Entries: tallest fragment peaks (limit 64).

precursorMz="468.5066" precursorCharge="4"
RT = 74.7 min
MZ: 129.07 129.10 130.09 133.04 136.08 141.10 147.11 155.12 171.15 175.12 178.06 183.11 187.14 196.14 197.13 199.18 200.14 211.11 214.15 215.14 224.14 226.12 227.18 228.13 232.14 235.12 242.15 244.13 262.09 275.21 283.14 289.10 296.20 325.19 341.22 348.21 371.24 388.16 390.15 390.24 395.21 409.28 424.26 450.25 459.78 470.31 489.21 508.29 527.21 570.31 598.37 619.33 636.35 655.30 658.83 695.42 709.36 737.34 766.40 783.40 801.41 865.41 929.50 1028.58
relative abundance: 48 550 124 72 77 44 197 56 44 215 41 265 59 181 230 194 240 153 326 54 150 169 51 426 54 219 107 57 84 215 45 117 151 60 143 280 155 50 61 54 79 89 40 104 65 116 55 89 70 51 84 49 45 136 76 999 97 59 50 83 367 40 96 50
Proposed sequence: LNLLTC[Carbamidomethyl]QVKPNAEDKK
Estimated probability: 0.99
Modified residues: carbamidomethylation on C6
Chemical formula: C80H139N23O26S
Matched intensity: 38%
Backbone bonds with an ion: 9 of 15
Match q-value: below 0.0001
Organism: Mus musculus
Order not fixed by the main ion series: L1-N2, C6-V8, P10-E13
Matched peaks:
129.10 y1-H2O
228.13 b2
801.41 y7
200.14 a2
275.21 y2
147.11 y1
211.11 b2-NH3
341.22 b3
655.30 int PNAEDK
130.09 y1-NH3
709.36 y12^2
929.50 y8
783.40 y7-H2O
658.83 y11^2
133.04 C(cam) immonium
527.21 int PNAED
390.15 int TC[Carbamidomethyl]Q
489.21 int TC[Carbamidomethyl]QV
390.24 y3
570.31 y10-NH3^2
388.16 int C[Carbamidomethyl]QV
283.14 int PNA

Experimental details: Biological source: Mus musculus. Conditions of this sample: material: whole brain lysate immunoprecipitate; treatment: control IgG IP; extract: gel plug in-gel tryptic digest. The peptides result from digestion with trypsin. Note that the instrument was Q Exactive Plus.